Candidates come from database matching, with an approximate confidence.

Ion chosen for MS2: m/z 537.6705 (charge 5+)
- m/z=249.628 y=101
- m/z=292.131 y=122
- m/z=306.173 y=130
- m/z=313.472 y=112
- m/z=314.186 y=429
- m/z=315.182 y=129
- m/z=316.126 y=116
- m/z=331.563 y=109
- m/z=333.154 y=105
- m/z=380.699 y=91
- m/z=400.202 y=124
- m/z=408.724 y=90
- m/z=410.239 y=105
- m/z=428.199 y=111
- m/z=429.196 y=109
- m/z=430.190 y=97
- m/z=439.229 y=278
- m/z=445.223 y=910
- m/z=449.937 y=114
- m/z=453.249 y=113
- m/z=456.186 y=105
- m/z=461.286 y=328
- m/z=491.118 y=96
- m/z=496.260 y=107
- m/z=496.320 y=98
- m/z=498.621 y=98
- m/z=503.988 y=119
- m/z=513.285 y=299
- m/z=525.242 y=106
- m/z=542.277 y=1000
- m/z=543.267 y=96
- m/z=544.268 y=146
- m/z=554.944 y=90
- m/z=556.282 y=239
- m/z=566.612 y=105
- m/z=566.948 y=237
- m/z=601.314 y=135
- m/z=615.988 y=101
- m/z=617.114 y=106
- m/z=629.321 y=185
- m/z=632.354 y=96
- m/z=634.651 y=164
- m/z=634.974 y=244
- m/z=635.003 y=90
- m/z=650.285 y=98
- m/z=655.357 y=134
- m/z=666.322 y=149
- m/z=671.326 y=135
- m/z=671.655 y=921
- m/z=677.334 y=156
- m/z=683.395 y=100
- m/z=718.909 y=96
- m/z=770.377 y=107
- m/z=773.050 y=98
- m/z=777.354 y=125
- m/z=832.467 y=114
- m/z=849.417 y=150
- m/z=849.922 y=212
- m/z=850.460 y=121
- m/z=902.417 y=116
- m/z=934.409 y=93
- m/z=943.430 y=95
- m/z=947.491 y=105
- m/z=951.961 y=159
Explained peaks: 542.28: b5, 445.22: b4, 461.29: y3, 849.92: y13++ iso1, 634.65: y15+++, 677.33: y16+++, 849.42: y13++, 655.36: b6, 292.13: int(GFS), 832.47: y6, 428.20: b4-NH3, 770.38: y11++, 525.24: b5-NH3, 333.15: int(QGF), 566.61: y13+++, 947.49: y7
Top hit: MKANPIQGFSAKWDYDKNEWKK - 90%
Modified residues: none
Elemental formula: C123H182N32O34S
Precursor error: -2.1 ppm
Cleavages seen: 9 of 21
Source protein: Cytochrome c oxidase subunit 4 isoform 1, mitochondrial (Cox4i1, P19783)
Position in protein: 148-169
Neutral mass: 2683.316 Da
Order not fixed by the main ion series: M1-N4, G8-F9, S10-A11, K12-Y15, K17-E19, W20-K22

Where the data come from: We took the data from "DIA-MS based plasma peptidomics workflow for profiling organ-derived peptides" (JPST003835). The biological source of the sample is Mus musculus. The study builds a DIA-MS peptidomics workflow for mouse plasma, using organ-derived peptides to make empirical spectral libraries. Peptide extracts from plasma and eleven organs were acquired by DDA and DIA, used to build libraries, and then applied to plasma DIA data. The sample: material: kidney; extract: endogenous peptide extract. Enzyme: none (no digestion step). MS instrument: timsTOF HT.